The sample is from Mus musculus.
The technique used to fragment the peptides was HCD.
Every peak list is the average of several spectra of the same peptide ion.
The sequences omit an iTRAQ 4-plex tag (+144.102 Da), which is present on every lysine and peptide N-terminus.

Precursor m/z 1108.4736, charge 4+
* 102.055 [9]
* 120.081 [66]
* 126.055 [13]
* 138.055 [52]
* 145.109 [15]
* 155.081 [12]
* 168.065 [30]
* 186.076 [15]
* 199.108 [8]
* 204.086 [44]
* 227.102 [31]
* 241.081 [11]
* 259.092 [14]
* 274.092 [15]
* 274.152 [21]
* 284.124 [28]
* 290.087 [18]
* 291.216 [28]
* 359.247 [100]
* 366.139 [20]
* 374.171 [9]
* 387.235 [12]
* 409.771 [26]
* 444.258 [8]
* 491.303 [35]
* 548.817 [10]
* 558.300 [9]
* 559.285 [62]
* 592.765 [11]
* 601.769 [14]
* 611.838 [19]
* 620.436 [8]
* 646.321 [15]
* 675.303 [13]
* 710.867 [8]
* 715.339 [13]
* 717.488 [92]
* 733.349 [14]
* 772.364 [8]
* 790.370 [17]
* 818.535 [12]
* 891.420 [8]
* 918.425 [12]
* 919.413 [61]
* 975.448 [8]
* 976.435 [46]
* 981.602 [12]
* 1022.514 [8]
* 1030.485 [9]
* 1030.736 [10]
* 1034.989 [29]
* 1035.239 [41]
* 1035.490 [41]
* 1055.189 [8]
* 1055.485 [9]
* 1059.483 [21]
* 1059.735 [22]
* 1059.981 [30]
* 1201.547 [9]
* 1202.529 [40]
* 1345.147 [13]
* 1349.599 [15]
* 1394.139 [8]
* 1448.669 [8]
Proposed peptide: ELGDSSGEGPEFVEEEEEVALRS[Phospho]DS[Phospho]EGS[Phospho]DYTPGKK
Probability correct: 99%
Molecular formula: C169[13C]9H279N43[15N]3O79P3 | Matched intensity: 63%
Explained peaks:
* 102.055 [9] imm. E
* 120.081 [66] imm. F
* 126.055 [13] unassigned
* 138.055 [52] unassigned
* 145.109 [15] whole tag
* 155.081 [12] int(GP)
* 168.065 [30] unassigned
* 186.076 [15] unassigned
* 199.108 [8] int(TP)
* 204.086 [44] unassigned
* 227.102 [31] int(PE)
* 241.081 [11] int(EE-H2O)
* 259.092 [14] int(EE)
* 274.092 [15] unassigned
* 274.152 [21] b1
* 284.124 [28] int(EGP)
* 290.087 [18] unassigned
* 291.216 [28] y1
* 359.247 [100] y4(2+)
* 366.139 [20] unassigned
* 374.171 [9] int(PEF)
* 387.235 [12] b2
* 409.771 [26] y5(2+)
* 444.258 [8] b3
* 491.303 [35] y6(2+)
* 548.817 [10] y7(2+)
* 558.300 [9] unassigned
* 559.285 [62] b4
* 592.765 [11] unassigned
* 601.769 [14] unassigned
* 611.838 [19] y9-H3PO4(2+)
* 620.436 [8] y3
* 646.321 [15] b5
* 675.303 [13] unassigned
* 710.867 [8] unassigned
* 715.339 [13] b6-H2O
* 717.488 [92] y4
* 733.349 [14] b6
* 772.364 [8] b7-H2O
* 790.370 [17] b7
* 818.535 [12] y5
* 891.420 [8] a8
* 918.425 [12] unassigned
* 919.413 [61] b8
* 975.448 [8] unassigned
* 976.435 [46] b9
* 981.602 [12] y6
* 1022.514 [8] unassigned
* 1030.485 [9] unassigned
* 1030.736 [10] unassigned
* 1034.989 [29] unassigned
* 1035.239 [41] unassigned
* 1035.490 [41] unassigned
* 1055.189 [8] unassigned
* 1055.485 [9] b10-H2O
* 1059.483 [21] unassigned
* 1059.735 [22] unassigned
* 1059.981 [30] unassigned
* 1201.547 [9] unassigned
* 1202.529 [40] b11
* 1345.147 [13] unassigned
* 1349.599 [15] b12
* 1394.139 [8] unassigned
* 1448.669 [8] b13